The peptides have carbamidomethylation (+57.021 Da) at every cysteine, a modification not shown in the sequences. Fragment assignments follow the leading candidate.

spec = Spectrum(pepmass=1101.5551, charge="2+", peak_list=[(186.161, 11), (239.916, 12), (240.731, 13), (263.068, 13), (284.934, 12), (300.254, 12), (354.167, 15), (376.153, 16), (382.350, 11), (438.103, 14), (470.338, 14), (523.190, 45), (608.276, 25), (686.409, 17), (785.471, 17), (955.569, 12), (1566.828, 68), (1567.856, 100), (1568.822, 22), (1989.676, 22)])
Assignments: y4 at 470.338, y6 at 686.409, y7 at 785.471, y14 at 1566.828, b3 at 376.153, b4 at 523.190
Candidate peptides:
#1 LM[Oxidation]DM[Oxidation]IPQEDVNVVSEPLIK | strong
Chemical formula: C95H160N22O33S2; Mass error: -0.1 ppm; Intensity explained: 37%

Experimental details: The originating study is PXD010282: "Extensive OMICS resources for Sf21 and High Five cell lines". Species in the dataset: Spodoptera frugiperda and Trichoplusia ni. The sample: strain: High Five; material: cells; extract: tryptic peptides, high pH reversed-phase prefractionated; method: MaxQuant Andromeda peak list, HCD FTMS. Proteins were cut into peptides with trypsin. Peaks come from MaxQuant's processed lists, in which most multiply charged fragments are given as 1+.